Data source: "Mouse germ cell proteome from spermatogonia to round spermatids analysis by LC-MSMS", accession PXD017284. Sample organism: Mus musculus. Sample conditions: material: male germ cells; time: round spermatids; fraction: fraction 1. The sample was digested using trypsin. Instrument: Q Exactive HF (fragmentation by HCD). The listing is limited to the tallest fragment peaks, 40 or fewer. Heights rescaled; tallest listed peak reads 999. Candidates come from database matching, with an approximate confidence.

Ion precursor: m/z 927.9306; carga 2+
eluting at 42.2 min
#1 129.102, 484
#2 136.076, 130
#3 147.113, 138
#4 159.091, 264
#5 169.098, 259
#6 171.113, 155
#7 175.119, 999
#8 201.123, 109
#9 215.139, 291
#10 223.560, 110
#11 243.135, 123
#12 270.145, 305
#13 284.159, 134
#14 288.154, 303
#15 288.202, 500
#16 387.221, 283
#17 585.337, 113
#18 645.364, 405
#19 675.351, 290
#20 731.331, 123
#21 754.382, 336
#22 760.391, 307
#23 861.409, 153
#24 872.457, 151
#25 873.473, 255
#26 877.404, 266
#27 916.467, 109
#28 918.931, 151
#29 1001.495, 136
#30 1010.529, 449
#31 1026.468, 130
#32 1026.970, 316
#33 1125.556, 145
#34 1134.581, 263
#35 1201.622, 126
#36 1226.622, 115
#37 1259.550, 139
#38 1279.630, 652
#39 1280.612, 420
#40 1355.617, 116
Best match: TPWDETDHIDKINDR - secure, 99%
Modifications: none
Molecular formula: C79H119N23O29
Mass error: -4.2 ppm
Matched intensity: 33%
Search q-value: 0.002
Species: Mus musculus
Observed mass: 1853.847 Da
Order not shown by the fragments: P2-T6, K11-D14
Ions assigned: imm. W (159.091); a2 (171.113); y1 (175.119); y5 (645.364); y6 (760.391); y7 (873.473); y14²⁺ (877.404); precursor-H2O²⁺ (918.931); y8 (1010.529); y9 (1125.556)